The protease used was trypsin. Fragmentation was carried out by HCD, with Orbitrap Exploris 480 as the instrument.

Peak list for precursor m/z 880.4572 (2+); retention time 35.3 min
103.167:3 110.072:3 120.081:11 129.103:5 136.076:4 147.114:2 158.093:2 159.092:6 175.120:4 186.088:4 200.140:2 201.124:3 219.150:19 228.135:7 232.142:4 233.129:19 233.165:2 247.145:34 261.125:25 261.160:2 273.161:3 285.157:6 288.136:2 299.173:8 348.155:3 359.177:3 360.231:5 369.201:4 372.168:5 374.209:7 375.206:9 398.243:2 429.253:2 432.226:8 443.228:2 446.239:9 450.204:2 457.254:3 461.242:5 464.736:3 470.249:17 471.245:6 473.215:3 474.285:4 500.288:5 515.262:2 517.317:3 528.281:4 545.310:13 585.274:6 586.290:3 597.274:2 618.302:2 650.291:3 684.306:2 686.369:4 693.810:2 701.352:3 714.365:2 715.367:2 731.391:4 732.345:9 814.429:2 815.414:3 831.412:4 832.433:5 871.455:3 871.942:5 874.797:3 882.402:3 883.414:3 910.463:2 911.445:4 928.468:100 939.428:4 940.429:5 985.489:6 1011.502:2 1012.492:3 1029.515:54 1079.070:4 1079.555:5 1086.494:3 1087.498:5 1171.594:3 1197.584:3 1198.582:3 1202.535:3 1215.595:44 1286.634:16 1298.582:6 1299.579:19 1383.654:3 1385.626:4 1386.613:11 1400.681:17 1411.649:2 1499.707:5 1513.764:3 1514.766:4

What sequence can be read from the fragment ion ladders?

Precursor (2+) at m/z 880.4572: neutral mass 1758.900 Da.

y series, reading in from the C-terminus, initial value water plus a proton (19.018):
y1 175.120: +156.102 = R
y2 232.142: +57.022 = G
y3 369.201: +137.059 = H
y4 470.249: +101.048 = T
y5 585.274: +115.025 = D
y6 732.345: +147.071 = F
y7 831.412: +99.067 = V
y8 928.468: +97.056 = P
y9 1029.515: +101.047 = T
y10 1215.595: +186.080 = W
y11 1286.634: +71.039 = A
y12 1400.681: +114.047 = N
y13 1513.764: +113.083 = L/I
MH+ minus the last y ion: 246.14 = maybe F + V; order not shown

b ladder, starting at 1.007 for a proton, read from the N-terminus:
b2 247.145: +246.138 = maybe F + V; order not shown
b3 360.231: +113.086 = L/I
b5 545.310: +185.079 = maybe A + N, or G + Q; order not shown
b6 731.391: +186.081 = W
b7 832.433: +101.042 = T

The steps fix [gap 246.138]LNAWTPVFDTHGR, where a mass stands for residues that they leave open. L = Leu or Ile.

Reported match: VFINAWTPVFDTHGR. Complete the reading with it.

246.138 = VF (calculated 246.137)
Total: 1758.884 Da calculated, 1758.900 Da from the precursor.

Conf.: 99%
Identified fragments:
928.468: y8
1029.515: y9
1215.595: y10
247.145: b2
219.150: a2
1400.681: y12
470.249: y4
1286.634: y11
545.310: b5
120.081: Imm-F
732.345: y6
446.239: int. FINA
375.206: int. FIN
299.173: int. INA
228.135: int. IN
585.274: y5
159.092: Imm-W
360.231: b3
832.433: b7
372.168: int. NAW
871.942: parent-NH3++
911.445: y8-NH3
731.391: b6
186.088: int. NA
528.281: b5-NH3
232.142: y2
369.201: y3
175.120: y1
831.412: y7
1514.766: y13 13C
464.736: y8++
815.414: b7-NH3
1012.492: y9-NH3
1198.582: y10-H2O 13C
1513.764: y13
1383.654: y12-NH3
517.317: a5
871.455: parent-H2O++
1197.584: y10-H2O
473.215: int. NAWT
110.072: Imm-H
200.140: int. IN-CO
515.262: y9++
1011.502: y9-H2O
233.165: int. FI-CO
158.093: y1-NH3
288.136: int. WT
261.160: int. FI
814.429: b7-H2O
910.463: y8-H2O
714.365: b6-NH3